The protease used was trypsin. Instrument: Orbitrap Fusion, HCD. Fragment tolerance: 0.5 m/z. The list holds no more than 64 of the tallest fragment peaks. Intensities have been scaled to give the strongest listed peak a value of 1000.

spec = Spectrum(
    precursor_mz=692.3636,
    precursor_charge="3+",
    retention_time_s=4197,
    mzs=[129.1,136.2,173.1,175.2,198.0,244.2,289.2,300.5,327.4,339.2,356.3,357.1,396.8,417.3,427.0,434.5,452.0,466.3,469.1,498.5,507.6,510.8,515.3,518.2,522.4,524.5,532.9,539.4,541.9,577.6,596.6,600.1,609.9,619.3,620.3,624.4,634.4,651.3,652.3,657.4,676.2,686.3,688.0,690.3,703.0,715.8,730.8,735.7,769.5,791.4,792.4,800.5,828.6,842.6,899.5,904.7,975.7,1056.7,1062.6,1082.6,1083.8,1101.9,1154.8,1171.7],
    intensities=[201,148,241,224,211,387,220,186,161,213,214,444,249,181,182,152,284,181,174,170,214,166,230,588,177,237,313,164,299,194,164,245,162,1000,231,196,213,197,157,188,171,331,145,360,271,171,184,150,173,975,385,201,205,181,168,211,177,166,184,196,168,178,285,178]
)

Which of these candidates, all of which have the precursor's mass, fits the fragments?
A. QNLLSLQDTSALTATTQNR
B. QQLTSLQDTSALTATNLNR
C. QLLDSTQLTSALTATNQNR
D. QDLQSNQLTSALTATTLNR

A
The number of matched b and y ions is 13 for A, 5 for B, 5 for C and 6 for D.

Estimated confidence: 99%
Fragment ions:
y1: 175.2
y2: 289.2
b3-NH3: 339.2
b3: 356.3
y3: 417.3
b9-H2O^2+: 498.5
b9^2+: 507.6
y4: 518.2
b10-H2O^2+: 541.9
y5: 619.3
y5 13C: 620.3
p-H2O^3+: 686.3
y6: 690.3
y7: 791.4
y7 13C: 792.4
y10: 1062.6
b10-H2O: 1082.6
b10-H2O 13C: 1083.8
b11: 1171.7